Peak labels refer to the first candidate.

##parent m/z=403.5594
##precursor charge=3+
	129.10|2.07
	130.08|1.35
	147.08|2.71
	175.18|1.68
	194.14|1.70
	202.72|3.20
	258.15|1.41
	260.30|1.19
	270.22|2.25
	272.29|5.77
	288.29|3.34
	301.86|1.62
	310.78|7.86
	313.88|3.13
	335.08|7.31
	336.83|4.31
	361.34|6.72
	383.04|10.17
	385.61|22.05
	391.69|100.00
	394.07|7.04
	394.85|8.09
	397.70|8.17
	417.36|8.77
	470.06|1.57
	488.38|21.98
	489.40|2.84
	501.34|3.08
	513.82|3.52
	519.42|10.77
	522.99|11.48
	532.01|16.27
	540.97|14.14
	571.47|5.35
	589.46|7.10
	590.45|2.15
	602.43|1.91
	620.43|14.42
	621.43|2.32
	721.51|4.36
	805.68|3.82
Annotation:
- b4, 488.38
- b9(2+), 532.01
- y5, 620.43
- b9-H2O(2+), 522.99
- y4, 519.42
- b3, 417.36
- p-H2O(3+), 397.70
- y5(2+), 310.78
- b5, 589.46
- y6(2+), 361.34
- b5-H2O, 571.47
- y6, 721.51
- b6-H2O(2+), 336.83
- y3(2+), 202.72
- y4-H2O, 501.34
- b4 M+1, 489.40
- y1, 147.08
- y5 M+1, 621.43
- b2, 270.22
- b5 M+1, 590.45
Ranking:
1. RIFATTDKEK (prob. 0.99)
PTMs: none
Precursor mass error: +0.2 ppm
Intensity explained: 42%
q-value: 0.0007
Protein match: Glucose-6-phosphate isomerase (pgi, A6QFH3)
Organism: Staphylococcus aureus

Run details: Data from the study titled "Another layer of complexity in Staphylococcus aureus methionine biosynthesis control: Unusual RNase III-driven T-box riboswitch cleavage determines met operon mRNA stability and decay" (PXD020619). The sample originates from Staphylococcus aureus subsp. aureus str. Newman. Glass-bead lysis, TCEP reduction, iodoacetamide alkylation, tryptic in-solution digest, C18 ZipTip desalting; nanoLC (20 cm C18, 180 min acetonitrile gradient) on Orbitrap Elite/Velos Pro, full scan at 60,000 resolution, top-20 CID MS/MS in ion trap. Recorded for this sample: strain: Newman; material: cells; medium: chemically defined medium without methionine; treatment: methionine addition after methionine deprivation; dose: 10 mM methionine. Enzymatic digestion was performed using trypsin. Fragment m/z values are accurate only to about 0.5.